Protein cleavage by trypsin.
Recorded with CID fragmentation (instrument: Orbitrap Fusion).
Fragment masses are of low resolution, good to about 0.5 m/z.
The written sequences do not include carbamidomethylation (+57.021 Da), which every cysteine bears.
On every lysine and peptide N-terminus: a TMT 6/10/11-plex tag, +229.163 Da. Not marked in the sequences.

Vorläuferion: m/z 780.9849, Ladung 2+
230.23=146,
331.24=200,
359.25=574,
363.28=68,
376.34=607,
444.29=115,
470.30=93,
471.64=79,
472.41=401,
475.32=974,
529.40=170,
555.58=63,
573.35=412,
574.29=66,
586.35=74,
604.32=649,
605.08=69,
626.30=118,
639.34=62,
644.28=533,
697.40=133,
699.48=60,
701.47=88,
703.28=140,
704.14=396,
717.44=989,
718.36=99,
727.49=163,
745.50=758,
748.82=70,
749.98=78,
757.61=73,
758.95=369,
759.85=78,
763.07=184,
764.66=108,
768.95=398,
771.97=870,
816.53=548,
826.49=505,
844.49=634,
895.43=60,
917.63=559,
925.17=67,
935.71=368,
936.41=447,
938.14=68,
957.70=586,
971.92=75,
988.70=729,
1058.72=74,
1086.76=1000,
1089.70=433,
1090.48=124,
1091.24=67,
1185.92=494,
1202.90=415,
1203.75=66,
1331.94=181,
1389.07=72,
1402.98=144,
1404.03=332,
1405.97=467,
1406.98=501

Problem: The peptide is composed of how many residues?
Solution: Length: 10 residues.

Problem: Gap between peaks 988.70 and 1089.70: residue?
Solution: Difference 101.00, in line with threonine (T) (residue mass 101.05).

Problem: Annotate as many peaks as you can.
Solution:
* 376.34 = y1 +K
* 475.32 = y2 +V
* 604.32 = y3 +E
* 717.44 = y4 +L
* 816.53 = y5 +V
* 917.63 = y6 +T
* 988.70 = y7 +A
* 1089.70 = y8 +T
* 1202.90 = y9 +L
* 359.25 = b1 +E
* 472.41 = b2 +L
* 573.35 = b3 +T
* 644.28 = b4 +A
* 745.50 = b5 +T
* 844.49 = b6 +V
* 957.70 = b7 +L
* 1086.76 = b8 +E
* 1185.92 = b9 +V
* 586.35 = y3-H2O
* 699.48 = y4-H2O
* 555.58 = b3-H2O
* 626.30 = b4-H2O
* 727.49 = b5-H2O
* 826.49 = b6-H2O
* 331.24 = a1
* 444.29 = a2
* 1058.72 = a8
* 771.97 = p-H2O++
* 574.29 = b3 isotope
* 718.36 = y4 isotope
* 1203.75 = y9 isotope

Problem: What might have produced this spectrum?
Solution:
1) ELTATVLEVK (prob. 0.99)

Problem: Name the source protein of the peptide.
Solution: Eukaryotic translation initiation factor 5B (PAPYR_201, A0ABQ8UV46), residues 637 to 646.